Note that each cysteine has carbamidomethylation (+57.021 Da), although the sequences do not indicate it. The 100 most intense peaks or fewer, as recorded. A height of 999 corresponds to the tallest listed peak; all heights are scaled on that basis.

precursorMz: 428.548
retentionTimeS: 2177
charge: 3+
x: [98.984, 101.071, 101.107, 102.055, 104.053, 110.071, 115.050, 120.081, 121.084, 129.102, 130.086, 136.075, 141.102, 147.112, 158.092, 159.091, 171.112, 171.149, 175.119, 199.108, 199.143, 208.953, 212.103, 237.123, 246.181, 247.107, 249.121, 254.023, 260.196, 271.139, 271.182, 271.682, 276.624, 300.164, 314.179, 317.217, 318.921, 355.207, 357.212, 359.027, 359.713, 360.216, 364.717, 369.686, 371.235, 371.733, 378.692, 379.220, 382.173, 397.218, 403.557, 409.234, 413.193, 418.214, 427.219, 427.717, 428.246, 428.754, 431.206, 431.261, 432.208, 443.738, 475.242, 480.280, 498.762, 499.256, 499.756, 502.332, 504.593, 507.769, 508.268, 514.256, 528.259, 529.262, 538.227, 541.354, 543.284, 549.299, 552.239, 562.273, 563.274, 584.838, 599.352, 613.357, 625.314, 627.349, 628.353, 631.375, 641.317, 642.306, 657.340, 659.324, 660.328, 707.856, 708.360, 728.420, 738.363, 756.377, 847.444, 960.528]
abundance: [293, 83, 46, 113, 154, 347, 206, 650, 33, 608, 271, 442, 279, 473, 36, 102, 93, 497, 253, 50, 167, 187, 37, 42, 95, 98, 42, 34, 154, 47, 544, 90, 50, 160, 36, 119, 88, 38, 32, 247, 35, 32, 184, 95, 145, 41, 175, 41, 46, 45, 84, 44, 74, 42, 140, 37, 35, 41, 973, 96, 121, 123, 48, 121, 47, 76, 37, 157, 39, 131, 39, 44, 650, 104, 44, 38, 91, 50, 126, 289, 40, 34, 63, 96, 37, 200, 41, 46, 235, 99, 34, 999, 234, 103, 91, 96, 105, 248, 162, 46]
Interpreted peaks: 175.119 y1, 475.242 y3, 562.273 y4, 659.324 y5, 756.377 y6, 378.692 y6++, 300.164 b2, 431.206 b3, 528.259 b4, 625.314 b5, 158.092 y1-NH3, 641.317 y5-H2O, 738.363 y6-H2O, 369.686 y6-H2O++, 418.214 y7-H2O++, 413.193 b3-H2O, 104.053 imm. M, 159.091 imm. W, 432.208 b3 isotope, 529.262 b4 isotope, 563.274 y4 isotope, 660.328 y5 isotope
Peptide call: K[GG]GMPPPSNWR
Confidence: near certain, 99%
PTMs: a diglycine remnant of ubiquitin on K1
Elemental formula: C56H86N18O15S
Monoisotopic mass: 1282.6241 Da
Matched intensity: 34%
Backbone bonds with an ion: 7 of 9
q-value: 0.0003
Precursor neutral mass: 1282.622 Da
Order not shown by the fragments: K1-G2, N8-W9

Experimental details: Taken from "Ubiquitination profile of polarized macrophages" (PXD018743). Organism(s): Mus musculus. Urea lysis, DTT reduction, iodoacetamide alkylation, trypsin digestion, C18 desalting, K-ε-GG antibody enrichment (PTMScan); nanoLC on 30 cm C18 column, Q Exactive Plus data-dependent top 10, positive mode. The sample: material: macrophages; treatment: interleukin-4; extract: K-ε-GG ubiquitin remnant peptide enrichment. Digest: trypsin. The peptide ions were fragmented by HCD.